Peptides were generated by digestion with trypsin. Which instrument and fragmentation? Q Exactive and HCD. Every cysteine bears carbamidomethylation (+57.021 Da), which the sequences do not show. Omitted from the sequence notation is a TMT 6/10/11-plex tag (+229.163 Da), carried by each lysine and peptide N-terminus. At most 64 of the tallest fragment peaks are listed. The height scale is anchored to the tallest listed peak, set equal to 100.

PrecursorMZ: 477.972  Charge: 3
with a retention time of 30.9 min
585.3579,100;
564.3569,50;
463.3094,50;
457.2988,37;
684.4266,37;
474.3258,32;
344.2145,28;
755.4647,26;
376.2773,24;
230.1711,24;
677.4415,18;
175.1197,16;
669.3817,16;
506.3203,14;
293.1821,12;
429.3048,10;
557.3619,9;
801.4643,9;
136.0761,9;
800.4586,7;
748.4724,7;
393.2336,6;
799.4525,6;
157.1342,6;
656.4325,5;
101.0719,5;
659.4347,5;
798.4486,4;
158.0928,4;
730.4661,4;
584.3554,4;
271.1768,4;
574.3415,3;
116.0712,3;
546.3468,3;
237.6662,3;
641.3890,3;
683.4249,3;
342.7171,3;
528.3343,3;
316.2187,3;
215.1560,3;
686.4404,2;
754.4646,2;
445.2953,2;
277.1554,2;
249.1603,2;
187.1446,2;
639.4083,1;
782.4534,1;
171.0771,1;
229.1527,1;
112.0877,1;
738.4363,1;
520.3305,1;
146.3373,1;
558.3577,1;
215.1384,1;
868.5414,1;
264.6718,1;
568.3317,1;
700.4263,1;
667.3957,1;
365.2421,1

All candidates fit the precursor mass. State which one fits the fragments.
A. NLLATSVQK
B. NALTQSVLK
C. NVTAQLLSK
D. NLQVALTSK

Which one? D, NLQVALTSK. Matching b and y ions: 3 for A, 3 for B, 3 for C and 11 for D.

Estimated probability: 0.99
Interpreted peaks: 376.2773: y1, 463.3094: y2, 564.3569: y3, 677.4415: y4, 748.4724: y5, 344.2145: b1, 457.2988: b2, 585.3579: b3, 684.4266: b4, 755.4647: b5, 868.5414: b6, 445.2953: y2-H2O, 546.3468: y3-H2O, 659.4347: y4-H2O, 730.4661: y5-H2O, 568.3317: b3-NH3, 667.3957: b4-NH3, 738.4363: b5-NH3, 316.2187: a1, 429.3048: a2, 557.3619: a3, 656.4325: a4, 187.1446: int(LT-CO), 215.1384: int(LT), 101.0719: Imm-Q, 230.1711: whole tag